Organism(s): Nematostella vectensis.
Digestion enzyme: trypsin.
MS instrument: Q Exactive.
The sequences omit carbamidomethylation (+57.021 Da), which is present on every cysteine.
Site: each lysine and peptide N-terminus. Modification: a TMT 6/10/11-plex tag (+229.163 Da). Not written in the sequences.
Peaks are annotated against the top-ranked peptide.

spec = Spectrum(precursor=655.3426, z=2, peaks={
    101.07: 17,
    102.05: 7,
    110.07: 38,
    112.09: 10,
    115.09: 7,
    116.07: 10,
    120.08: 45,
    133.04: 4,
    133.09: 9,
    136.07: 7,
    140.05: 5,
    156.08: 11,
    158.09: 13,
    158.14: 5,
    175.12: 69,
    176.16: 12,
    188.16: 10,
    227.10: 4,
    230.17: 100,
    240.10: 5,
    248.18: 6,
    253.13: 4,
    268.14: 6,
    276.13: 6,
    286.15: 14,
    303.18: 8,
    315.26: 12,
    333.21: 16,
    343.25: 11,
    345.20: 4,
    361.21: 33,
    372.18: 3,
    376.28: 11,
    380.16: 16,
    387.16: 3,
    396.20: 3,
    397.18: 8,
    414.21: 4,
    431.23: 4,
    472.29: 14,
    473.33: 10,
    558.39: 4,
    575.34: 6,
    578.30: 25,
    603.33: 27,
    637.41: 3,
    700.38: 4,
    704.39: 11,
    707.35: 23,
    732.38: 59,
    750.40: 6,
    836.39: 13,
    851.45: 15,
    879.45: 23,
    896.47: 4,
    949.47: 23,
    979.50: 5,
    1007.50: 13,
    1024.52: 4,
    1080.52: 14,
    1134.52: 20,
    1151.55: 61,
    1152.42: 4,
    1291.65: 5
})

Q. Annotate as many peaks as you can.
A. 230.17 cleaved tag; 175.12 y1; 732.38 b4; 120.08 imm(F); 361.21 b1; 603.33 b3; 578.30 y4; 879.45 b5; 949.47 y7; 707.35 y5; 101.07 imm(Q); 333.21 a1; 851.45 a5; 286.15 y2-NH3; 836.39 y6; 158.09 y1-NH3; 1007.50 b6; 704.39 a4; 112.09 imm(R-NH3); 303.18 y2; 102.05 imm(E); 276.13 internal-FQ; 575.34 a3; 414.21 y3-NH3; 431.23 y3; 372.18 internal-LEE

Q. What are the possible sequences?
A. MLEEFQQR
Probability: 99%